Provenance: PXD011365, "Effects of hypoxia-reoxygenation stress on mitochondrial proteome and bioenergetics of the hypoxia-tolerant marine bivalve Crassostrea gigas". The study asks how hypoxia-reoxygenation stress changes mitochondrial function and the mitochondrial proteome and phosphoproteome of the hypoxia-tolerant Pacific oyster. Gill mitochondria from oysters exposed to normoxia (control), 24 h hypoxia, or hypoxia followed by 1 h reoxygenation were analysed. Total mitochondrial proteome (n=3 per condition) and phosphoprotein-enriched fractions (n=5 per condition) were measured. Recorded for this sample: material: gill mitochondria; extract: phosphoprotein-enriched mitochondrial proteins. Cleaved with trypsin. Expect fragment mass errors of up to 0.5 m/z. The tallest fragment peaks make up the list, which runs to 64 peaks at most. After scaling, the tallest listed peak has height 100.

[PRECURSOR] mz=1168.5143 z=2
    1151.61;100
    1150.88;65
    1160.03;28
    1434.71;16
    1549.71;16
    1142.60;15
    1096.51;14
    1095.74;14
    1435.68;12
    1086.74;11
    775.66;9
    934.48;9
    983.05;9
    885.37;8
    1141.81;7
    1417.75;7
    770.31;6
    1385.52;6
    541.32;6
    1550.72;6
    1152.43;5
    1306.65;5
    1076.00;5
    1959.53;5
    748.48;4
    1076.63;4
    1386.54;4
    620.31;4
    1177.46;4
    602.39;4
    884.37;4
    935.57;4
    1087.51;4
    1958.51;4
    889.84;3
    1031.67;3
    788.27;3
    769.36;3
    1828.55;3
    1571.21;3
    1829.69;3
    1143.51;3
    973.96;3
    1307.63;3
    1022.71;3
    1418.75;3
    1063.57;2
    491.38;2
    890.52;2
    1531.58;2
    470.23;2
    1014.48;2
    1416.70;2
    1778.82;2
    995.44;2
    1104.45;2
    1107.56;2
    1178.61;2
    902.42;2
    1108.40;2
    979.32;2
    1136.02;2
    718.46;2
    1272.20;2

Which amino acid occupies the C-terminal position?
The residue is lysine (K).

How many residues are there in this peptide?
Residues: 18.

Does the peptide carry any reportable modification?
No, there is none to report.

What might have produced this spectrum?
QGWWNDDQENEWKEESKK (prob. 0.99)

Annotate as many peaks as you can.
{"491.38": "y4", "620.31": "y5", "748.48": "y6", "934.48": "y7", "1063.57": "y8", "1177.46": "y9", "1306.65": "y10", "1434.71": "y11", "1549.71": "y12", "775.66": "y12²⁺", "1778.82": "y14", "889.84": "y14²⁺", "983.05": "y15²⁺", "1076.00": "y16²⁺", "1104.45": "y17²⁺", "902.42": "b7", "602.39": "y5-H2O", "1416.70": "y11-H2O", "1417.75": "y11-NH3", "973.96": "y15-H2O²⁺", "541.32": "b4-NH3", "769.36": "b6-H2O", "770.31": "b6-NH3", "884.37": "b7-H2O", "885.37": "b7-NH3", "1385.52": "b11-NH3", "1095.74": "y17-H2O²⁺ or b17²⁺", "935.57": "y7 isotope", "1178.61": "y9 isotope", "1307.63": "y10 isotope", "1386.54": "b11-NH3 isotope", "1418.75": "y11-NH3 isotope", "1435.68": "y11 isotope", "1550.72": "y12 isotope"}

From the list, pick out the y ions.
y4, y5, y6, y7, y8, y9, y10, y11, y12, y14, y15, y16 and y17.

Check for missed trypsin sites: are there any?
2 altogether: after K13 and K17.

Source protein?
2-oxoisovalerate dehydrogenase subunit alpha (A0A8W8HNG8), residues 357 to 374 (other genes whose proteins hold it: 2).

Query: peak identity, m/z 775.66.
Ion: y12²⁺. m/z: 775.66. Corresponds to the last 12 residues (DQENEWKEESKK), charge 2+.